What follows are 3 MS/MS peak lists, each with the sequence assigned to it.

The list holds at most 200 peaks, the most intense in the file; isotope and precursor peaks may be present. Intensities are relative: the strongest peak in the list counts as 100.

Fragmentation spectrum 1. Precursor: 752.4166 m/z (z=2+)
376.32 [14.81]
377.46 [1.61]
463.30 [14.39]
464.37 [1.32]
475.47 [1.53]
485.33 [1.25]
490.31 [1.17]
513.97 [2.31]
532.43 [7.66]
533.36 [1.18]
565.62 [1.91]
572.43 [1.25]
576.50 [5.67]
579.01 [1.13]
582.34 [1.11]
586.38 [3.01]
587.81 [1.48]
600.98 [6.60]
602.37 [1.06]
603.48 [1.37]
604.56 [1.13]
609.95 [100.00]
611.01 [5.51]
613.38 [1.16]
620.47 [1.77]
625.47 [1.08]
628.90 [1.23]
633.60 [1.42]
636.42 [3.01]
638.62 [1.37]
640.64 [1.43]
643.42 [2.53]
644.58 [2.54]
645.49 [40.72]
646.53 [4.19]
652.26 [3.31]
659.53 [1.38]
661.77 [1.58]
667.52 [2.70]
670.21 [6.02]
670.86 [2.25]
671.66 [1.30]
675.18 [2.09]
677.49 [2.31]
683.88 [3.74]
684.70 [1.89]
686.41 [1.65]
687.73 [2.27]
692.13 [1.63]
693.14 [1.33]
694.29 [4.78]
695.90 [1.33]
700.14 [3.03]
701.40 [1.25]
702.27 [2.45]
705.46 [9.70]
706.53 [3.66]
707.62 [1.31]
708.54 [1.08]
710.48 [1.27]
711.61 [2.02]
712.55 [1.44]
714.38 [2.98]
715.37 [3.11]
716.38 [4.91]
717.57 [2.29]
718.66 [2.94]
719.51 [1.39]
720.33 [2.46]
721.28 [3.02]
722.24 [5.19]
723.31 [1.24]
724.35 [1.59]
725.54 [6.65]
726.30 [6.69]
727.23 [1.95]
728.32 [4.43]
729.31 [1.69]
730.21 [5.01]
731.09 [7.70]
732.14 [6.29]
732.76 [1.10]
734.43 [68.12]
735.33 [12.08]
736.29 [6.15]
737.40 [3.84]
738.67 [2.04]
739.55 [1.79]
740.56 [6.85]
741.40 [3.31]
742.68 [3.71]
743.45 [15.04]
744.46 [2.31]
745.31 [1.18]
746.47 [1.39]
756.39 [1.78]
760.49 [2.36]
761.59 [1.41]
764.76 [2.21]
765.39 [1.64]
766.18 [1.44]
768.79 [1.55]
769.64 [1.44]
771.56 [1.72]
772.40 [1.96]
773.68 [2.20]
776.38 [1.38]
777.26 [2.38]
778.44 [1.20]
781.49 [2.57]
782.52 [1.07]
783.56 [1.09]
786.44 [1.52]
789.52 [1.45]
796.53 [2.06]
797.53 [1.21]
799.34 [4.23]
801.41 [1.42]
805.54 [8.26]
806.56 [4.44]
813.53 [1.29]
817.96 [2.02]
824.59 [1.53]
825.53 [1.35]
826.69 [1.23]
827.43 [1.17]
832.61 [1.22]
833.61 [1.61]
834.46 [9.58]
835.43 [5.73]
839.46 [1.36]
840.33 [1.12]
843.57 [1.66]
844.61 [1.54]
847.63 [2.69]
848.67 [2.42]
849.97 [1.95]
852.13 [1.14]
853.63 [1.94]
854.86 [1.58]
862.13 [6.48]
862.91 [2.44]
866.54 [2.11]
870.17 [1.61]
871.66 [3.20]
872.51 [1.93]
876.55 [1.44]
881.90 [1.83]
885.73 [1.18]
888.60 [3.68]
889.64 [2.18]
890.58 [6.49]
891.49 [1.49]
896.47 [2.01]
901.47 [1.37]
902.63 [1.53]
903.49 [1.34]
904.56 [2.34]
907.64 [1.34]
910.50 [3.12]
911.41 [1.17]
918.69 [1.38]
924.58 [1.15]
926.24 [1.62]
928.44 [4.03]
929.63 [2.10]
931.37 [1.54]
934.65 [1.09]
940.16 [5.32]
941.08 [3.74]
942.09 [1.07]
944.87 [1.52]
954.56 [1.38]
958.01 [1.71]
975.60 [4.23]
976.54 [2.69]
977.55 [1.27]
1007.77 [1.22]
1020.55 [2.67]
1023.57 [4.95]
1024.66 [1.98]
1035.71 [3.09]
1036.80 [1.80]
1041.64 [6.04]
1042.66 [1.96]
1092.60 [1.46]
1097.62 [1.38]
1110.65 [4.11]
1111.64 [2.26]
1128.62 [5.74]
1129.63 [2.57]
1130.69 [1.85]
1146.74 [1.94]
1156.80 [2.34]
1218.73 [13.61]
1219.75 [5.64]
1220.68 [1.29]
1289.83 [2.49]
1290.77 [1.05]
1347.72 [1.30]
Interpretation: TLAPTWEELSK[TMT6plex], very high, 99%
Chemical formula: C66[13C]4H111N14[15N]O21; Protein's organism: Homo sapiens
Marked peaks:
- y(1), 376.32
- y(1) iso1, 377.46
- y(2), 463.30
- y(2) iso1, 464.37
- y(3), 576.50
- y(8) 2+, 609.95
- y(9) 2+, 645.49
- y(4), 705.46
- y(4) iso1, 706.53
- prec-H2O 2+, 743.45
- b(7)-H2O, 781.49
- b(7)-H2O iso1, 782.52
- b(7), 799.34
- y(5), 834.46
- y(5) iso1, 835.43
- b(8)-H2O, 910.50
- b(8)-H2O iso1, 911.41
- b(8), 928.44
- b(8) iso1, 929.63
- y(6), 1020.55
- b(9)-H2O, 1023.57
- b(9)-H2O iso1, 1024.66
- b(9), 1041.64
- b(9) iso1, 1042.66
- b(10)-H2O, 1110.65
- b(10)-H2O iso1, 1111.64
- b(10), 1128.62
- b(10) iso1, 1129.63
- y(8), 1218.73
- y(8) iso1, 1219.75

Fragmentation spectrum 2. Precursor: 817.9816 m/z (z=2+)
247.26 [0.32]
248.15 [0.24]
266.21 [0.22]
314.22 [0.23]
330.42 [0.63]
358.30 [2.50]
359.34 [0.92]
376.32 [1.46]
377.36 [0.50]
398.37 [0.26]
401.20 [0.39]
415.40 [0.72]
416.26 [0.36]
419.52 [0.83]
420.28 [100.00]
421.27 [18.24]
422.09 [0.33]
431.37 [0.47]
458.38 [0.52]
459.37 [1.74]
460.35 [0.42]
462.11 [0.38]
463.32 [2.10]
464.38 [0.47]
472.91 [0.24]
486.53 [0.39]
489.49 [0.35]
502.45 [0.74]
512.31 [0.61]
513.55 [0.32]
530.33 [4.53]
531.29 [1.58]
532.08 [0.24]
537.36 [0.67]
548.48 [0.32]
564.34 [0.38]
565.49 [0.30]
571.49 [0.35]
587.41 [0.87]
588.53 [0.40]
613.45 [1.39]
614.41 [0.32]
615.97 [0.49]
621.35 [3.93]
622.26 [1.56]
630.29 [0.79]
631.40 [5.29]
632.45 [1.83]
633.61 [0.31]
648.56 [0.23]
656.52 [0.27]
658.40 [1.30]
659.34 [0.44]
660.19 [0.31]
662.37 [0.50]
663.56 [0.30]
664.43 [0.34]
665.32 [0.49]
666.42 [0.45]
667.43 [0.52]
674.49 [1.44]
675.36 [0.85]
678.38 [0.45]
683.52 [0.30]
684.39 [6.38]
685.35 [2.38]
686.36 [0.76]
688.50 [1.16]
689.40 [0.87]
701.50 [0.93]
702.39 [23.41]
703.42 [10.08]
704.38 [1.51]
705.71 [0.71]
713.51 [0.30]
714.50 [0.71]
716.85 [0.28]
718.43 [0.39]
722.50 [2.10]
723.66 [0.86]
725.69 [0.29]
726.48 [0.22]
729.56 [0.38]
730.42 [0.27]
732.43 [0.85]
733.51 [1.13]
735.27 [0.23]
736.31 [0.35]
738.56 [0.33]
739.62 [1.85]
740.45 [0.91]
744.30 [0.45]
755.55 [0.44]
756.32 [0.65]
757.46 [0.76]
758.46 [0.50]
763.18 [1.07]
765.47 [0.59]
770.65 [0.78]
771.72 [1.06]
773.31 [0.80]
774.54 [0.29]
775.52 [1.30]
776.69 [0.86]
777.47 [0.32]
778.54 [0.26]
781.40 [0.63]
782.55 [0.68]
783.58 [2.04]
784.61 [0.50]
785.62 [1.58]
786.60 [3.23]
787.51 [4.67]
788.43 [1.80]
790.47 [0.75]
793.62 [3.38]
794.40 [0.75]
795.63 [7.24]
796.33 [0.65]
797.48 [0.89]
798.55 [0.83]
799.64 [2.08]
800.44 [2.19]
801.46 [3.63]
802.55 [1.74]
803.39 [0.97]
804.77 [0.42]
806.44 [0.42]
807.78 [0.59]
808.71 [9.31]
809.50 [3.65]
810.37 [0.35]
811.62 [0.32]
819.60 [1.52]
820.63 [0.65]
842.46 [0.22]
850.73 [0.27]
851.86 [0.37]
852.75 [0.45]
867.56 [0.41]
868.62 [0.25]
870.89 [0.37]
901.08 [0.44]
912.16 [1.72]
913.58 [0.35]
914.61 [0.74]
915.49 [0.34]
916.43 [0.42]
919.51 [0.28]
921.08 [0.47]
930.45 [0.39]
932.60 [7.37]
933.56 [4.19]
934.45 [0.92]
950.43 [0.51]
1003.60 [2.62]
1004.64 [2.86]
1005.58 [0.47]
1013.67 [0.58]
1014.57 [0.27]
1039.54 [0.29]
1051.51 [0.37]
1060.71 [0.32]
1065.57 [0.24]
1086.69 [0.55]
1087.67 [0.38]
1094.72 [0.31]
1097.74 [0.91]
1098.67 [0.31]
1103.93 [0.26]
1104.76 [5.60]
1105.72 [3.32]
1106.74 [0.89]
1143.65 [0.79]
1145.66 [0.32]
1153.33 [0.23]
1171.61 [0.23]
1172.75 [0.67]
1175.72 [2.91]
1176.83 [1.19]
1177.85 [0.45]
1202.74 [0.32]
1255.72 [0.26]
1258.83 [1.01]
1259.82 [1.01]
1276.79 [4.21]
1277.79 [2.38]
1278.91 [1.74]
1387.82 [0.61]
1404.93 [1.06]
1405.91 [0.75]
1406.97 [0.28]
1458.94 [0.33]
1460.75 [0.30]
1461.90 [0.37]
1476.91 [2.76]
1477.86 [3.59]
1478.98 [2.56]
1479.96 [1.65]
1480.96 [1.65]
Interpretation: [TMT6plex]-QTATALPTGTSK[TMT6plex] as its M+1 isotope, very high, 99%
Chemical formula: C65[13C]8H126N16[15N]2O23; Protein's organism: Homo sapiens
Marked peaks:
- y(2), 463.32
- y(2) iso1, 464.38
- b(3), 530.33
- b(3) iso1, 531.29
- y(4), 621.35
- y(4) iso1, 622.26
- b(4), 631.40
- b(4) iso1, 632.45
- b(5)-H2O, 684.39
- b(5), 702.39
- b(5) iso1, 703.42
- y(5), 722.50
- y(5) iso1, 723.66
- a(6), 787.51
- y(6)-H2O, 801.46
- y(6)-H2O iso1, 802.55
- prec-H2O 2+, 808.71
- y(7), 932.60
- y(7) iso1, 933.56
- y(8), 1003.60
- y(9), 1104.76
- y(9) iso1, 1105.72
- y(10), 1175.72
- y(10) iso1, 1176.83
- y(11), 1276.79
- y(11) iso1, 1277.79

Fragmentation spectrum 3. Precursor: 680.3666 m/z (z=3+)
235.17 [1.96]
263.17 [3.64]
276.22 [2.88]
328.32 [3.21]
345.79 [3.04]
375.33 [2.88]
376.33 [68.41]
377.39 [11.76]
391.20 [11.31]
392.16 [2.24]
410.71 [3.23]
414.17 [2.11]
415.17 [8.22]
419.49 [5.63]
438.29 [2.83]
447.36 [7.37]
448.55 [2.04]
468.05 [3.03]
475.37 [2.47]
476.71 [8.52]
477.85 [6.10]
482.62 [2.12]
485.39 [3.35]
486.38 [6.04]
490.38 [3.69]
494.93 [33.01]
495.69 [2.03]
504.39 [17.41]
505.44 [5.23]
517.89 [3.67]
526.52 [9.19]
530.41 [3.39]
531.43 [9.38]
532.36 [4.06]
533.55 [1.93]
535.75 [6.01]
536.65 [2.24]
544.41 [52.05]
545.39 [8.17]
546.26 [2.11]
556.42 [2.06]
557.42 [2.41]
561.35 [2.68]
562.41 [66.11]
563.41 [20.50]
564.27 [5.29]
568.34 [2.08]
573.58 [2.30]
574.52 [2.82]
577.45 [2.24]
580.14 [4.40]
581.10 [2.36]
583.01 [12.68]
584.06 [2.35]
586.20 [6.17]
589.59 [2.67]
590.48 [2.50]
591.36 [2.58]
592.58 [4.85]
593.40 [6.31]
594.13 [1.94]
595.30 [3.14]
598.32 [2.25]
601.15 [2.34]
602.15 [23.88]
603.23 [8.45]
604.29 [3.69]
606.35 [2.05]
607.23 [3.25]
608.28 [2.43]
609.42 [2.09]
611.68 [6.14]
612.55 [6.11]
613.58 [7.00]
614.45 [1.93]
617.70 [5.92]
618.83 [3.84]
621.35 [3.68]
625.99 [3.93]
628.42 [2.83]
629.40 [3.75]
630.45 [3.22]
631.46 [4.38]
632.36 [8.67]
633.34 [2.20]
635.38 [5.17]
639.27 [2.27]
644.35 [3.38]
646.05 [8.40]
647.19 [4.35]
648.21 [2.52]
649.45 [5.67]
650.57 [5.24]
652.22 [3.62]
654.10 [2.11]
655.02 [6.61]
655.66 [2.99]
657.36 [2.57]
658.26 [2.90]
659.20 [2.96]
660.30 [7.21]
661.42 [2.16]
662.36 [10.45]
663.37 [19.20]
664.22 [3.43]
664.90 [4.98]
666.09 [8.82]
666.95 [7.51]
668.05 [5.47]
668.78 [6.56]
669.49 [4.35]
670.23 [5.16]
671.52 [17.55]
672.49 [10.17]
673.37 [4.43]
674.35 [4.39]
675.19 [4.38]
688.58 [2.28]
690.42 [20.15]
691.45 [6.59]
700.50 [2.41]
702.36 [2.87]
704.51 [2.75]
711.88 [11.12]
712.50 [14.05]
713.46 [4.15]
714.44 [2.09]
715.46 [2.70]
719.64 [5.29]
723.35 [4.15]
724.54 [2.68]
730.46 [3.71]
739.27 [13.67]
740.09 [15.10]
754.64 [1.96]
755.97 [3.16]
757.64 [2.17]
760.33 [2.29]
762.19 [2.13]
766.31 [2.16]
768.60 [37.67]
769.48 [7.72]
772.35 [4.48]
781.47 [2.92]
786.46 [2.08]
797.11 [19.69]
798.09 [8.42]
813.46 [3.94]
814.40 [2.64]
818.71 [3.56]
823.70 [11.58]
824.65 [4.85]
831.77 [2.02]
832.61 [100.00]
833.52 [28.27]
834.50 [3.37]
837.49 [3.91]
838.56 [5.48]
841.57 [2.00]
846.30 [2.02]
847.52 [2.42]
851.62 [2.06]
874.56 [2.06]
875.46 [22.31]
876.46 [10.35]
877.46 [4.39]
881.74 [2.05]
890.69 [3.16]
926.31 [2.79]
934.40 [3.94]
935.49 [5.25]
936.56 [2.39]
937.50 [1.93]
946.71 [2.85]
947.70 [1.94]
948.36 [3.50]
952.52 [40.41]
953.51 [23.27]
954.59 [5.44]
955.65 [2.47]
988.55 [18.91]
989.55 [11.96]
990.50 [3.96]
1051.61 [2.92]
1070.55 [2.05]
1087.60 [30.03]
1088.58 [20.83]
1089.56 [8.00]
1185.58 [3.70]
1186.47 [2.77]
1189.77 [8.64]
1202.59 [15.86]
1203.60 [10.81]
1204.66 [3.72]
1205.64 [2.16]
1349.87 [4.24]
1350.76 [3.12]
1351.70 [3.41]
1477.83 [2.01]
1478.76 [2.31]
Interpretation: [TMT6plex]-SDVTN[Deamidated]QLVDFQWK[TMT6plex], high, 90%; alternatively [TMT6plex]-SDVTNQ[Deamidated]LVDFQWK[TMT6plex], very low, 10%
Too few site-determining ions to place the modification firmly.
Chemical formula: C87[13C]8H145N19[15N]2O28; Protein's organism: Homo sapiens
Marked peaks (top candidate):
- y(1), 376.33
- y(1) iso1, 377.39
- y(5) 2+, 476.71
- b(7) 2+, 494.93
- y(6) 2+, 526.52
- b(3), 531.43
- b(3) iso1, 532.36
- b(8) 2+, 544.41
- y(2), 562.41
- y(2) iso1, 563.41
- y(7) 2+, 583.01
- b(9) 2+, 602.15
- b(4), 632.36
- b(4) iso1, 633.34
- y(3), 690.42
- y(3) iso1, 691.45
- b(11) 2+, 739.27
- b(12)-H2O 2+, 823.70
- b(12) 2+, 832.61
- y(4), 837.49
- b(6), 875.46
- b(6) iso1, 876.46
- y(5), 952.52
- y(5) iso1, 953.51
- b(7), 988.55
- b(7) iso1, 989.55
- y(6), 1051.61
- b(8), 1087.60
- b(8) iso1, 1088.58
- b(9), 1202.59
- b(9) iso1, 1203.60
- b(11), 1477.83
- b(11) iso1, 1478.76

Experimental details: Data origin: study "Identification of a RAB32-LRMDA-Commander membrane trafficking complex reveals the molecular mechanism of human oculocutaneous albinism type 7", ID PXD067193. The biological material was derived from Homo sapiens. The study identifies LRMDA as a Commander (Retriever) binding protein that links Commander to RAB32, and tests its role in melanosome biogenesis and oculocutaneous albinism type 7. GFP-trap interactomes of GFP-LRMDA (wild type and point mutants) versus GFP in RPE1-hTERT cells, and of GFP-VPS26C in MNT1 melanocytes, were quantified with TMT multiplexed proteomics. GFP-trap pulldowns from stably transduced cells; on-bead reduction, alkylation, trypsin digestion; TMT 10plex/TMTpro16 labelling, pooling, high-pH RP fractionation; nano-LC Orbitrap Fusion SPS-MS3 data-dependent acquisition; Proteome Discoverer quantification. The sample: material: GFP-trap pulldown from cultured cells; treatment: GFP-trap pull-down; method: TMT 10plex, high-pH fractionated, SPS-MS3, Proteome Discoverer result file. Protease used: trypsin. Method used for fragmentation: CID. Fragment m/z values are accurate only to about 0.5.